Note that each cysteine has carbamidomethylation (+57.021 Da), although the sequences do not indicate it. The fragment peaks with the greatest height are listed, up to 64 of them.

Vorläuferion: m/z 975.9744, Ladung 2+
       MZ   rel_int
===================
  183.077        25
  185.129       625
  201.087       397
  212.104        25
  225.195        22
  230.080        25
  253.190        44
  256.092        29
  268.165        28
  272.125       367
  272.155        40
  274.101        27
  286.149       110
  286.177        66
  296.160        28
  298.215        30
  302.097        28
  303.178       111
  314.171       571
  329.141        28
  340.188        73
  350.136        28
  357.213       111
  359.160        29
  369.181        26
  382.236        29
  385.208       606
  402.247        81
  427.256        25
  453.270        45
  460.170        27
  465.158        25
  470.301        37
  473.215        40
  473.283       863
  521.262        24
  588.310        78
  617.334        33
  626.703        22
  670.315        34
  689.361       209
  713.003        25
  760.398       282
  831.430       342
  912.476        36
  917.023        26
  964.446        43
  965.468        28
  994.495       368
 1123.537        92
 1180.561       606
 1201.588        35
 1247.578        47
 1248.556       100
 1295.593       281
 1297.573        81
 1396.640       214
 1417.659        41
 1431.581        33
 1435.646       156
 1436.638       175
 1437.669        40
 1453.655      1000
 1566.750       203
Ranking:
1. LAEAIGTDGEYAATDAVQR - 0.99
Modifications: none | Formula: C82H131N23O32 | Mass error: +0.6 ppm | Matched intensity: 87% | Cleavages seen: 16 of 18 | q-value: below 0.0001 | Protein: Myosin heavy chain (LMXM_31_3870, E9B3G5) | Residues: 926-944 | Taxon: Leishmania mexicana | Measured neutral mass: 1949.934 Da | Residues the ladder does not order: L1-A2, Q18-R19
Peak annotations: 183.077 = internal AE-H2O, 185.129 = b2, 201.087 = internal AE, 256.092 = internal GTD-H2O, 272.125 = internal AEA, 274.101 = internal GTD, 286.149 = y2-NH3, 286.177 = a3, 296.160 = b3-H2O, 302.097 = internal DGE, 303.178 = y2, 314.171 = b3, 350.136 = internal GEY, 357.213 = a4, 385.208 = b4, 402.247 = y3, 465.158 = internal DGEY, 473.283 = y4, 588.310 = y5, 689.361 = y6, 760.398 = y7, 831.430 = y8, 994.495 = y9, 1123.537 = y10, 1180.561 = y11, 1295.593 = y12, 1396.640 = y13, 1435.646 = y14-H2O, 1436.638 = y14-NH3, 1453.655 = y14, 1566.750 = y15

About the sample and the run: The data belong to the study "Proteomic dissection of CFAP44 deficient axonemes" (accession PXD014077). organism=Leishmania mexicana MHOM/GT/2001/U1103. The protease here was trypsin. Fragment spectra were generated by HCD and measured on Q Exactive.